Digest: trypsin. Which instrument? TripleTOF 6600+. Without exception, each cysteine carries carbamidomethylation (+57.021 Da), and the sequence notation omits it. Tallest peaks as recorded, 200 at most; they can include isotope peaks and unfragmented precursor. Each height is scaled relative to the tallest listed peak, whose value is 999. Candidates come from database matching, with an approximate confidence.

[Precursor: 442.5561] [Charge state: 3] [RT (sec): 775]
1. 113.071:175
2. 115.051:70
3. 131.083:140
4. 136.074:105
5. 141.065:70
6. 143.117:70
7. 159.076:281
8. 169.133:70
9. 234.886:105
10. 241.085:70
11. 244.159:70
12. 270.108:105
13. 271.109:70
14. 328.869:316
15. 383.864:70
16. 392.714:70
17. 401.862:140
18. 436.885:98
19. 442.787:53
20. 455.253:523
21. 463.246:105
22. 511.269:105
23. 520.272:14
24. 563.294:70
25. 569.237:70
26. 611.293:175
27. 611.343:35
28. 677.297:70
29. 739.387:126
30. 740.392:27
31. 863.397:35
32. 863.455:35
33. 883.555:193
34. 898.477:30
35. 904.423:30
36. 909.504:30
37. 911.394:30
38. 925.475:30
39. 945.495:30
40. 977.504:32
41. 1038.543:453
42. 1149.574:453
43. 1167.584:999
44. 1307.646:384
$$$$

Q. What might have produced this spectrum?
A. GTEEGLKYCLR
Confidence: confident

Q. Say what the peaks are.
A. {"611.293": "y4", "739.387": "y5", "909.504": "y7", "455.253": "y7++", "1038.543": "y8", "1167.584": "y9", "159.076": "b2", "511.269": "y8-NH3++", "1149.574": "y9-H2O", "141.065": "b2-H2O", "270.108": "b3-H2O", "131.083": "a2", "436.885": "precursor-NH3+++", "136.074": "Y immonium", "740.392": "y5 isotope"}

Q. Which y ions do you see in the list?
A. y4, y5, y7, y8 and y9.